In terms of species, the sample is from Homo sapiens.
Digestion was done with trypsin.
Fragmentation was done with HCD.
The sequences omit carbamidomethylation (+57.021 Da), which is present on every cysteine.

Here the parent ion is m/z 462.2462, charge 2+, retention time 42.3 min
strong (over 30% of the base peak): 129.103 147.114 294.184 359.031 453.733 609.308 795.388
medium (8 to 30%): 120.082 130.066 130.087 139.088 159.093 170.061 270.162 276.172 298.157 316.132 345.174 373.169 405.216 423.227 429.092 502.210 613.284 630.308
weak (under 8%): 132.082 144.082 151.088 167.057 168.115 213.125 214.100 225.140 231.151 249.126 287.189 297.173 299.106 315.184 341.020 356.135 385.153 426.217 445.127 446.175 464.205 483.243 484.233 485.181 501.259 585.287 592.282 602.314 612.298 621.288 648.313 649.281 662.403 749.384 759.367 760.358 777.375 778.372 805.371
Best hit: KWWEFK
How sure: confident, 99%
Next best: none in contention
Elemental formula: C48H62N10O9
Organism: Homo sapiens
Observed mass: 922.478 Da
What each peak is: y1-H2O at 129.103, y5 at 795.388, y2 at 294.184, y4 at 609.308, parent-NH3(2+) at 453.733, y1 at 147.114, b2-NH3 at 298.157, int(WWE) at 502.210, y3-H2O at 405.216, y1-NH3 at 130.087, y3 at 423.227, Imm-F at 120.082, Imm-W at 159.093, int(WE) at 316.132, int(WW) at 373.169, b4 at 630.308, b4-NH3 at 613.284, y2-H2O at 276.172, int(WW-CO) at 345.174, b2 at 315.184, b5 at 777.375, b3-NH3 at 484.233, b4-H2O at 612.298, int(WWEF) at 649.281, b5-NH3 at 760.358, a5 at 749.384, a4 at 602.314, y4-NH3 at 592.282, a2 at 287.189, b5-H2O at 759.367, b2-H2O at 297.173